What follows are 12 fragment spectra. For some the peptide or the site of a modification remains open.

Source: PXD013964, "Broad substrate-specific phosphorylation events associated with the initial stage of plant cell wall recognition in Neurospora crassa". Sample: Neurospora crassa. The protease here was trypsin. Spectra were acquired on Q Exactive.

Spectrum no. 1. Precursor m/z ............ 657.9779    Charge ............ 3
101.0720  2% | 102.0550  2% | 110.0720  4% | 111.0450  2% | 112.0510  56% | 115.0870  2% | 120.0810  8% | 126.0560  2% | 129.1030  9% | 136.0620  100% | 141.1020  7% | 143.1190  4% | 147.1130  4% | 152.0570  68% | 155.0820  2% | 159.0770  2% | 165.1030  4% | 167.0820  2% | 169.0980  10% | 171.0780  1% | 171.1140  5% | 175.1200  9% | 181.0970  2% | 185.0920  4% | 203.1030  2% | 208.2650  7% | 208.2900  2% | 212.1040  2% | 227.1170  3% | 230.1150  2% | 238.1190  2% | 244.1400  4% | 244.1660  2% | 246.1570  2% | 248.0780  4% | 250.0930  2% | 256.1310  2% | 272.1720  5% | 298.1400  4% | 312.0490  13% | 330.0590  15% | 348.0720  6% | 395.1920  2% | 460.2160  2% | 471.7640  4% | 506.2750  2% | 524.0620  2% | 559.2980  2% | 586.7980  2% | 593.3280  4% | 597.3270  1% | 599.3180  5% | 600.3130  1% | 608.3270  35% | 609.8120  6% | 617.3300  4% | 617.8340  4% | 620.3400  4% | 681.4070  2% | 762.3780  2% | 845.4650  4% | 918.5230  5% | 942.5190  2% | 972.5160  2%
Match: VATTQSTSSS(ph)PPGAGKYPR
Certainty: 85%
Competing matches: other, probability 15%
Mass error: +1.0 ppm
Matched intensity: 8%
Bonds covered: 5 of 18
From protein: Ankyrin (NCU05664, Q7SAX0)
Marked peaks:
101.07	imm(Q)
143.12	a(2)
171.11	b(2)
175.12	y(1)
244.17	a(3)
272.17	y(2)
471.76	y(9)++
506.28	y(10)-H3PO4++
845.47	y(8)
942.52	y(9)

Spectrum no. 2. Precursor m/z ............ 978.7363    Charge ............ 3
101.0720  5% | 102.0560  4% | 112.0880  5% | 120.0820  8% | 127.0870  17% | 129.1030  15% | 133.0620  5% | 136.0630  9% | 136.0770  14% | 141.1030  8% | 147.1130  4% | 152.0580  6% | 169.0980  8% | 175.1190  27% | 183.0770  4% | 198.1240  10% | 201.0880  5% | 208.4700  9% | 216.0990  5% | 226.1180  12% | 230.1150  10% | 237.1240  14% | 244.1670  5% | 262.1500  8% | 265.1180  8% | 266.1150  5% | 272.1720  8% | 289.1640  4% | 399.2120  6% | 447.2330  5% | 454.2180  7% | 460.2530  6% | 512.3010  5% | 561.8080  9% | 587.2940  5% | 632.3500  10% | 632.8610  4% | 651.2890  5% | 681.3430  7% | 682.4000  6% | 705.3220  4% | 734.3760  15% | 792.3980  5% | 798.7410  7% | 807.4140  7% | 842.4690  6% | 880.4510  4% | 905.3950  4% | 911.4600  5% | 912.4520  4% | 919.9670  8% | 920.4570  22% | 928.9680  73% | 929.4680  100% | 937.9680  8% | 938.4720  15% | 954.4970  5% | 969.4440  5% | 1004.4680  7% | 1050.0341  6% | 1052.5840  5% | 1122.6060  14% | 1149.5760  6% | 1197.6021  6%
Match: TYLPRDEEPVDES(ph)DEDEALTM(ox)NGGR
Certainty: 55%
Competing matches: other, probability 45%
Marked peaks:
102.06	imm(E)
112.09	imm(R-NH3)
136.08	imm(Y)
175.12	y(1)
237.12	a(2)
265.12	b(2)
289.16	y(3)
587.29	y(6)-CH4SO
651.29	y(6)
1004.47	b(8)

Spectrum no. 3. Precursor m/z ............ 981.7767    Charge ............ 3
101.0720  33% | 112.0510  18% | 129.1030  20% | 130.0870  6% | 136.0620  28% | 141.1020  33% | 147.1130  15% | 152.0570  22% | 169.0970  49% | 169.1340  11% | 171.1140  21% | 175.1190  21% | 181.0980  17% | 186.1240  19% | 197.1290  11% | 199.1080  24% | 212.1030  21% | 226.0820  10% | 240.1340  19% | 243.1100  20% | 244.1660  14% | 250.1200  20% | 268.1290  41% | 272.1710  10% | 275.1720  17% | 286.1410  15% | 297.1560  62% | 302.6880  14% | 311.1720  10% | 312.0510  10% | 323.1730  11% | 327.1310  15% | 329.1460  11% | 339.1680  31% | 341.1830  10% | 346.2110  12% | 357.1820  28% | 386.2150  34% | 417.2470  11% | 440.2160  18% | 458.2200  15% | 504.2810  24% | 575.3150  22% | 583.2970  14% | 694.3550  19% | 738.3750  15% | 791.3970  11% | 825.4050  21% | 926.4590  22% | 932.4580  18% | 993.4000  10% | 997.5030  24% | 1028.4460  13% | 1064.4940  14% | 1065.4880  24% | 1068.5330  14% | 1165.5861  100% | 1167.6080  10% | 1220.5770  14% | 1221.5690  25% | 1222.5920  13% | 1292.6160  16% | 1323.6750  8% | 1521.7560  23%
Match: TSSAS(ph)QQNQNPAQPTSAPAATSYASAAGAK
Certainty: 35%
Competing matches: TSS(ph)ASQQNQNPAQPTSAPAATSYASAAGAK, probability 25%; TS(ph)SASQQNQNPAQPTSAPAATSYASAAGAK, probability 25%; T(ph)SSASQQNQNPAQPTSAPAATSYASAAGAK, probability 10%
From protein: MIF4G domain-containing protein (NCU07868, U9WGE0)
Marked peaks (first sequence):
101.07	imm(Q)
129.10	y(1)-H2O
130.09	y(1)-NH3
147.11	y(1)
240.13	int APA
268.13	int PTS-H2O
275.17	y(3)
286.14	int PTS
297.16	int PAQ
311.17	int APAA
329.15	b(4)-H2O
341.18	int PAAT
346.21	y(4)
417.25	y(5)
504.28	y(6)
575.32	y(7)
583.30	y(13)++
738.38	y(8)
825.41	y(9)
926.46	y(10)
997.50	y(11)
1028.45	b(10)-H3PO4
1068.53	y(12)
1165.59	y(13)
1521.76	y(17)

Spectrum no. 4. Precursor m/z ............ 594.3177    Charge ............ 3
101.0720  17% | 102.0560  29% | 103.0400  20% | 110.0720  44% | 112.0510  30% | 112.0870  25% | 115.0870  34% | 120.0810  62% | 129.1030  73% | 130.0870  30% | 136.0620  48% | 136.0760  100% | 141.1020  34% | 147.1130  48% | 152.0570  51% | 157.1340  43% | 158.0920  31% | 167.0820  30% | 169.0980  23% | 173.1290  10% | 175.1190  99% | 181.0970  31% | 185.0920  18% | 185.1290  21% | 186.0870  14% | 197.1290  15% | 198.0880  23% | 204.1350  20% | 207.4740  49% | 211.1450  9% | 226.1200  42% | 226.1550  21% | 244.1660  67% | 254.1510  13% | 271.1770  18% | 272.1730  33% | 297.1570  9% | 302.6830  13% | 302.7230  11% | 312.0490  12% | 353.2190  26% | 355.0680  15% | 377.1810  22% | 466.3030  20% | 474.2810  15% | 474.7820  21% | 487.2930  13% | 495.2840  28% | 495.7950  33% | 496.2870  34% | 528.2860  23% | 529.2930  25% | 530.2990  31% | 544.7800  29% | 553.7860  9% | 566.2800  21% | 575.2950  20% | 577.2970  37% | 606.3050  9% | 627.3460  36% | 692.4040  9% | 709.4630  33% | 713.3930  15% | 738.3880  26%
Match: VPKPAQAIAPT(ph)PPAASGK
Certainty: 90%
Mass error: +1.6 ppm
Matched intensity: 17%
Bonds covered: 7 of 17
From protein: SANT domain-containing protein (NCU10346, V5IN25)
Marked peaks:
101.07	imm(Q)
129.10	y(1)-H2O
130.09	y(1)-NH3
147.11	y(1)
197.13	b(2)
204.14	y(2)
487.29	b(10)++
496.29	y(11)-H3PO4++
530.30	y(6)
627.35	y(7)
692.40	b(7)

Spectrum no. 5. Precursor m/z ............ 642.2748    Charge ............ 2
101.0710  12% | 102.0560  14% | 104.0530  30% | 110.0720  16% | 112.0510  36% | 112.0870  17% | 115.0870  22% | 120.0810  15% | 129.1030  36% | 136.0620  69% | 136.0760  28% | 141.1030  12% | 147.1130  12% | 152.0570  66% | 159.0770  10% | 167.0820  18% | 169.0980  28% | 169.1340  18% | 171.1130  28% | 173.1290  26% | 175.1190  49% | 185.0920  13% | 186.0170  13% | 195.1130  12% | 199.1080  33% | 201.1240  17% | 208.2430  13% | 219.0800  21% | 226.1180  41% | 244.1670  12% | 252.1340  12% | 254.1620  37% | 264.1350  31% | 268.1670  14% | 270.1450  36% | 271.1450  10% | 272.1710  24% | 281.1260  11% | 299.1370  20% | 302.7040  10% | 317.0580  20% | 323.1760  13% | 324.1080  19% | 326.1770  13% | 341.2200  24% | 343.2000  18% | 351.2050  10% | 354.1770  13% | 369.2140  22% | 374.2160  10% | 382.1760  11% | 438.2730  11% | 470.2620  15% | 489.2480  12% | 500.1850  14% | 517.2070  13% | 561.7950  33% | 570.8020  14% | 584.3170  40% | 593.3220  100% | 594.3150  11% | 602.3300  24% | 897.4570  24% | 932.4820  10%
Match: TPTT(ph)DTFHQR
Certainty: 20%
Competing matches: TPT(ph)TDTFHQR, probability 20%; T(ph)PTTDTFHQR, probability 10%; TPTTDT(ph)FHQR, probability 10%; other, probability 40%
Marked peaks (first sequence):
101.07	imm(Q)
110.07	imm(H)
112.09	imm(R-NH3)
120.08	imm(F)
171.11	a(2)
175.12	y(1)
199.11	b(2)

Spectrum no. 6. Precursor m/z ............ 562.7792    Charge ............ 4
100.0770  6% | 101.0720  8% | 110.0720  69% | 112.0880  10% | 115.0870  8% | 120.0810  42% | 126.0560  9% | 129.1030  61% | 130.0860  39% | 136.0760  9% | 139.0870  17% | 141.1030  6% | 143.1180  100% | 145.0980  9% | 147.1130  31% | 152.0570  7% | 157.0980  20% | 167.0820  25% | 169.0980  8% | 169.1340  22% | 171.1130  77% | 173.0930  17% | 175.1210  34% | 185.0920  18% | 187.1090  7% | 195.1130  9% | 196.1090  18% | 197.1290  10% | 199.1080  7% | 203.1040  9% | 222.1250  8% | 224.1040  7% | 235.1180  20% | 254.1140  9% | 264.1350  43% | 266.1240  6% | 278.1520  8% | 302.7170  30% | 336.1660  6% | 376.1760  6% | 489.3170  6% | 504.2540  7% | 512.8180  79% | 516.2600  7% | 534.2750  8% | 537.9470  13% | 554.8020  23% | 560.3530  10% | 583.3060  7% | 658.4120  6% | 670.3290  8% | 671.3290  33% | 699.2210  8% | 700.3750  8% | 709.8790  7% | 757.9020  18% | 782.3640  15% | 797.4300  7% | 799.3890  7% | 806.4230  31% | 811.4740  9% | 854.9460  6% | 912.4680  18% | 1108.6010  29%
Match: VATTS(ph)PPPHATPVLQHQQMK
Certainty: 80%
Competing matches: VATT(ph)SPPPHATPVLQHQQMK, probability 10%; VAT(ph)TSPPPHATPVLQHQQMK, probability 10%
From protein: Transcription factor (NCU10258, V5IPR6)
Marked peaks (first sequence):
101.07	imm(Q)
110.07	imm(H)
129.10	y(1)-H2O
130.09	y(1)-NH3
143.12	a(2)
145.10	int AT-CO
147.11	y(1)
169.13	int PV-CO
171.11	b(2)
173.09	int AT
185.09	int TT-H2O
195.11	int PP
197.13	int PV
199.11	int TP
203.10	int TT
235.12	int PH
266.12	int QH
278.15	y(2)
336.17	y(5)++
504.25	int PPHAT
516.26	y(4)-H2O
534.28	y(4)
537.95	y(14)+++
554.80	y(9)++
671.33	y(5)
700.38	y(12)-H2O++
757.90	y(13)++
782.36	y(6)-NH3
797.43	y(14)-H2O++
799.39	y(6)
806.42	y(14)++
854.95	y(15)++
912.47	y(7)
1108.60	y(9)

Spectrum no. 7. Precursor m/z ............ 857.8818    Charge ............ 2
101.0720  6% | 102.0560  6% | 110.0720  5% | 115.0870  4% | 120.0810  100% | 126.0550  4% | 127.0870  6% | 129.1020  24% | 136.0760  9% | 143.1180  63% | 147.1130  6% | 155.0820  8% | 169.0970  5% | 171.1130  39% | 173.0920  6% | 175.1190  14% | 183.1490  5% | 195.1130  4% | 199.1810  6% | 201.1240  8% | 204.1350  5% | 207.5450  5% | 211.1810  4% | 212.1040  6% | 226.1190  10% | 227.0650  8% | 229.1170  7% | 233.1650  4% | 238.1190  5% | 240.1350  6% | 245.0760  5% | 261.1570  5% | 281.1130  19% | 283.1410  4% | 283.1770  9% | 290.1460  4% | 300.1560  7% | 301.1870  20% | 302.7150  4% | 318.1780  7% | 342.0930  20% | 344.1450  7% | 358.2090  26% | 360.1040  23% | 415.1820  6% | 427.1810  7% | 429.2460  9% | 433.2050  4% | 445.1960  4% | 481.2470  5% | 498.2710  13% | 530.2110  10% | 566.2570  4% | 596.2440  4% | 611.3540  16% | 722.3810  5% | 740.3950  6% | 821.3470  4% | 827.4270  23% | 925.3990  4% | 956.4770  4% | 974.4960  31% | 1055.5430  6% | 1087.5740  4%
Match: AVEDDIFSELS(ph)AGPGK
Certainty: 99%
Mass error: -0.5 ppm
Matched intensity: 76%
Bonds covered: 11 of 15
From protein: Double-strand-break repair protein rad21 (NCU03291, Q7SDW4)
Marked peaks:
102.06	imm(E)
120.08	imm(F)
127.09	int GP-CO
129.10	y(1)-H2O
143.12	a(2)
147.11	y(1)
155.08	int GP
171.11	b(2)
201.12	int VE-CO
204.14	y(2)
212.10	int GPG
226.12	int AGP
227.07	int ED-H2O
229.12	int VE
245.08	int ED
283.14	int AGPG
283.18	y(3)-H2O
300.16	b(3)
301.19	y(3)
342.09	int EDD-H2O
344.15	int VED
358.21	y(4)
360.10	int EDD
415.18	b(4)
429.25	y(5)
498.27	y(6)-H3PO4
530.21	b(5)
596.24	y(6)
611.35	y(7)-H3PO4
740.40	y(8)-H3PO4
821.35	y(8)-NH3
827.43	y(9)-H3PO4
925.40	y(9)
974.50	y(10)-H3PO4
1087.57	y(11)-H3PO4

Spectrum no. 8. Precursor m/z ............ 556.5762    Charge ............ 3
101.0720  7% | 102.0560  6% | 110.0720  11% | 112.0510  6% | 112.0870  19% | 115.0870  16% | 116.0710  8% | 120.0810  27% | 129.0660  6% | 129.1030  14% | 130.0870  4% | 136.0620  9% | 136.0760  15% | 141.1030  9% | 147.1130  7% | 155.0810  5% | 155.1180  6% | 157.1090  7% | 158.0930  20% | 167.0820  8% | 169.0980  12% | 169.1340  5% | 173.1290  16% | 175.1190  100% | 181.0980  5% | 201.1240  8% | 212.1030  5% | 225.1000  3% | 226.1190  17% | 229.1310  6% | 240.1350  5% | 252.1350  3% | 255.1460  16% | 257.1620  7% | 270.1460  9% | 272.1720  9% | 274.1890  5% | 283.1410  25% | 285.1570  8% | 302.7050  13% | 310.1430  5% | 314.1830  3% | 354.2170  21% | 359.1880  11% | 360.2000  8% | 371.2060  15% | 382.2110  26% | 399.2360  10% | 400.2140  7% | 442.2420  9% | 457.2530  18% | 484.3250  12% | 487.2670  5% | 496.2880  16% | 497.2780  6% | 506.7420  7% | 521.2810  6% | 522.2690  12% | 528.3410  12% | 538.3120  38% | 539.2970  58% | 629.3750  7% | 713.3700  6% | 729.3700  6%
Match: HS(ph)PSTAS(ph)LDQPLVR
Certainty: 30%
Competing matches: HS(ph)PST(ph)ASLDQPLVR, probability 10%; HSPS(ph)TAS(ph)LDQPLVR, probability 5%; HS(ph)PS(ph)TASLDQPLVR, probability 5%; other, probability 50%
Marked peaks (first sequence):
101.07	imm(Q)
110.07	imm(H)
112.09	imm(R-NH3)
157.11	y(1)-H2O
158.09	y(1)-NH3
175.12	y(1)
257.16	y(2)-NH3
274.19	y(2)
484.33	y(4)

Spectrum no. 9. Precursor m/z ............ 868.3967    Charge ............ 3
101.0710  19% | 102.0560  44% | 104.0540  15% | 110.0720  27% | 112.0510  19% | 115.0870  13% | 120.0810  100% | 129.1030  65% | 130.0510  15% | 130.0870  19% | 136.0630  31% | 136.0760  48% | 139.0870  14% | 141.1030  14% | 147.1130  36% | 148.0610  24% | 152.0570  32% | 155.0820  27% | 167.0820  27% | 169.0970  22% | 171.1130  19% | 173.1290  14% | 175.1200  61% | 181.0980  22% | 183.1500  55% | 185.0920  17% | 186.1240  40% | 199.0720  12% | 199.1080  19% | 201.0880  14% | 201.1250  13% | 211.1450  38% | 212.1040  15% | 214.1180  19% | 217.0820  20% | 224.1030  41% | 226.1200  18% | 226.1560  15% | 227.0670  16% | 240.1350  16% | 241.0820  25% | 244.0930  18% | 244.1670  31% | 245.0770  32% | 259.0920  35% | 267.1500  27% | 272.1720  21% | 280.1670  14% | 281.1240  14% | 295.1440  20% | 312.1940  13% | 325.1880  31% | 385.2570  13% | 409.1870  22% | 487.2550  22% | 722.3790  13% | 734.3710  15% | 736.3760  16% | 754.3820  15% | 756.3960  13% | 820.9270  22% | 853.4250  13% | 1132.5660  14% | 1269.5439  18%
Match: S(ph)PGGYQDIPTPITPNHNVAM(ox)NQR
Certainty: 75%
Competing matches: SPGGY(ph)QDIPTPITPNHNVAM(ox)NQR, probability 10%; other, probability 15%
From protein: C2 domain-containing protein (NCU09847, V5INI3)
Marked peaks (first sequence):
101.07	imm(Q)
104.05	imm(M)
110.07	imm(H)
136.08	imm(Y)
167.08	b(2)-H3PO4
175.12	y(1)
224.10	b(3)-H3PO4
281.12	b(4)-H3PO4
722.38	y(13)-CH4SO++
734.37	y(6)
754.38	y(13)++
853.43	y(15)++
1132.57	y(20)-H2O++

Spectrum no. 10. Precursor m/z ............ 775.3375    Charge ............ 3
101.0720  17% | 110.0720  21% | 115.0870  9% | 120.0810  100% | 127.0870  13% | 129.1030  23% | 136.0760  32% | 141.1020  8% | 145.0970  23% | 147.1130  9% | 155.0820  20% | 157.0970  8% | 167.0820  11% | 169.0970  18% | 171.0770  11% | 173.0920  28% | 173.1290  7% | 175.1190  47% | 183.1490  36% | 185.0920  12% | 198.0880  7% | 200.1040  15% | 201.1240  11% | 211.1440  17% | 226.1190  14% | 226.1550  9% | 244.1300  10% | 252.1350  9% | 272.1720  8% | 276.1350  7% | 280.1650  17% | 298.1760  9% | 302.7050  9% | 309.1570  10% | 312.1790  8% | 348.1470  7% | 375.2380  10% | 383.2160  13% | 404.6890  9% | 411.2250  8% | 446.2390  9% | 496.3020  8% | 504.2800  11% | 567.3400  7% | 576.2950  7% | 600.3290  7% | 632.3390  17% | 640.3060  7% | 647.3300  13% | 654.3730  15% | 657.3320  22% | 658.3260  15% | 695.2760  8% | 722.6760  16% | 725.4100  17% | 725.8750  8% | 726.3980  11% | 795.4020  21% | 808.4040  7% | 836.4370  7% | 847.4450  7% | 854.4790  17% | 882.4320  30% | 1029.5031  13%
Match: YTHSHS(ph)ISTSNFSYQETVR
Certainty: 40%
Competing matches: YTHS(ph)HSISTSNFSYQETVR, probability 40%; YT(ph)HSHSISTSNFSYQETVR, probability 15%
From protein: Phosphoglycerate mutase (NCU07258, Q7S957)
Marked peaks (first sequence):
101.07	imm(Q)
110.07	imm(H)
120.08	imm(F)
136.08	imm(Y)
175.12	y(1)
244.13	y(4)-NH3++
348.15	b(6)-H3PO4++
375.24	y(3)
404.69	b(7)-H3PO4++
504.28	y(4)
632.34	y(5)
795.40	y(6)
882.43	y(7)
1029.50	y(8)

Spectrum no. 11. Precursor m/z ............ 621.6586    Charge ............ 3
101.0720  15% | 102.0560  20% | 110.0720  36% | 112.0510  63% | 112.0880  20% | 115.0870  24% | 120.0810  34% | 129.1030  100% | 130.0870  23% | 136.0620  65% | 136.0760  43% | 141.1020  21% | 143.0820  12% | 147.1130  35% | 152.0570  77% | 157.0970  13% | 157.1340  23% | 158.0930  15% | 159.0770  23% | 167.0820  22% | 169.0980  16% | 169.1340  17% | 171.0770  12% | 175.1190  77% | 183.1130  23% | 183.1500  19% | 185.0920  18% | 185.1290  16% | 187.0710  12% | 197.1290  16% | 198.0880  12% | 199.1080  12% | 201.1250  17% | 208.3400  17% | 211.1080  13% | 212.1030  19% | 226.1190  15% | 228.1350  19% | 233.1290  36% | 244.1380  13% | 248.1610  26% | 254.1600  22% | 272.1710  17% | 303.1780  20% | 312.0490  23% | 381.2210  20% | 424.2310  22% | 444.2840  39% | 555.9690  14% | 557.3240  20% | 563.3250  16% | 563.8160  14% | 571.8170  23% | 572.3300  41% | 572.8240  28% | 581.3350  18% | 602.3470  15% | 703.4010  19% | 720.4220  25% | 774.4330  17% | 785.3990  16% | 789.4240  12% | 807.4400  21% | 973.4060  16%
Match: EGIKPAAS(ph)ALAATSAPVTK
Certainty: 90%
Mass error: -0.6 ppm
Matched intensity: 22%
Bonds covered: 7 of 18
From protein: Histidine biosynthesis trifunctional protein (his-3, P07685)
Marked peaks:
102.06	a(1)
129.10	y(1)-H2O
130.09	y(1)-NH3
147.11	y(1)
159.08	a(2)
187.07	b(2)
248.16	y(2)
444.28	y(4)
602.35	y(6)
703.40	y(7)
774.43	y(8)
807.44	b(9)-H3PO4

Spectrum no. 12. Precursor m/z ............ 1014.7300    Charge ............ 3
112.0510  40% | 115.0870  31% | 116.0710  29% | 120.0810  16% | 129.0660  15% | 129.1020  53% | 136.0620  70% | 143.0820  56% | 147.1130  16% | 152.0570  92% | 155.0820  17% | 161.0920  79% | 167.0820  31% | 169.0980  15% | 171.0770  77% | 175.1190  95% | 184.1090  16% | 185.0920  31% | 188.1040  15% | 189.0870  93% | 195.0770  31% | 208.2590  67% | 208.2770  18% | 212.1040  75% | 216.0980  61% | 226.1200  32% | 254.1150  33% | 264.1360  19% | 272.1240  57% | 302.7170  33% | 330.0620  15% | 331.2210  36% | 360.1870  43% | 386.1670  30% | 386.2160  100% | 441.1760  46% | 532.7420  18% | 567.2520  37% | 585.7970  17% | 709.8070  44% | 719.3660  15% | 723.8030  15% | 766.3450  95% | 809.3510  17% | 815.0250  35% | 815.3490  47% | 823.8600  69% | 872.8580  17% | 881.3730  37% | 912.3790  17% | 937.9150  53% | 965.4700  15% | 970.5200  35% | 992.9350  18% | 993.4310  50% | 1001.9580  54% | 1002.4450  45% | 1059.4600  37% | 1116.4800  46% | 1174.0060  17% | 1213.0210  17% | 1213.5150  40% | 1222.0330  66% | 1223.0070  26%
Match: TSTNPNNDQLDDLS(ph)TDS(ph)SEEMGAERR
Certainty: 30%
Competing matches: TSTNPNNDQLDDLST(ph)DS(ph)SEEMGAERR, probability 15%; TSTNPNNDQLDDLS(ph)TDSS(ph)EEMGAERR, probability 10%; TSTNPNNDQLDDLST(ph)DSS(ph)EEMGAERR, probability 5%; other, probability 40%
Marked peaks (first sequence):
161.09	a(2)
171.08	b(2)-H2O
175.12	y(1)
189.09	b(2)
272.12	b(3)-H2O
331.22	y(2)
360.19	y(6)++
386.17	b(4)-H2O
441.18	int PNND
532.74	y(9)++
567.25	y(10)-H3PO4++
719.37	y(6)
872.86	y(15)-H3PO4++